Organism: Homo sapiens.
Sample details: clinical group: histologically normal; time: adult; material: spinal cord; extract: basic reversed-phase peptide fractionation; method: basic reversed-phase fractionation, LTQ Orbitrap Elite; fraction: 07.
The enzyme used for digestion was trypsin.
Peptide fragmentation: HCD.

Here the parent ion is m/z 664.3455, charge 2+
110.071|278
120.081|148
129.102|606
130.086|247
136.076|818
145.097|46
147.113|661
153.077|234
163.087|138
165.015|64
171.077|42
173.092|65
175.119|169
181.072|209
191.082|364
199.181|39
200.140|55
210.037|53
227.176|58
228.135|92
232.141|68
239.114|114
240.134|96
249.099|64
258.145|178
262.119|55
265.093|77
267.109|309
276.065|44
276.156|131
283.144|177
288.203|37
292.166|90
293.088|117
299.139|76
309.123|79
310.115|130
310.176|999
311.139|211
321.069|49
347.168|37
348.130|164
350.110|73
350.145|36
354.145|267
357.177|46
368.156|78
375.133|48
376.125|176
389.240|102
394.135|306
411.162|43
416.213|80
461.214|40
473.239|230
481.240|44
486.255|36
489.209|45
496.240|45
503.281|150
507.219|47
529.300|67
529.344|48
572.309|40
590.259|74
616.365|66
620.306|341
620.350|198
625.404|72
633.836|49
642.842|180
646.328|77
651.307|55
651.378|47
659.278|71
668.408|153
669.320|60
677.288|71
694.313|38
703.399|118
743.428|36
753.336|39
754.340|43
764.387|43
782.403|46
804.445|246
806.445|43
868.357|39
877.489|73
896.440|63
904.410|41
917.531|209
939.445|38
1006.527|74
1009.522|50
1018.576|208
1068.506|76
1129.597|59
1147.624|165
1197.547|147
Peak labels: y_1 (147.113); y_2 (276.156); y_3 (389.240); y_4 (503.281); y_5 (616.365); y_6 (703.399); y_7 (804.445); y_8 (917.531); y_9 (1018.576); y_10 (1147.624); b_1 (181.072); b_2 (310.115); b_3 (411.162); b_8 (939.445); y_1-18 (129.102); y_1-17 (130.086); y_2-18 (258.145); y_4-17 (486.255); b_6-18 (694.313); a_1 (153.077); NLE internal (357.177); TSLN internal (416.213); immonium H (110.071)
Peptide: [Carbamyl]-HETLTSLNLEK
Assignment confidence: 99%
Modified residues: carbamylation on the N-terminus | Explained intensity: 32% | Backbone bonds with an ion: 10 of 10 | Observed mass: 1326.676 Da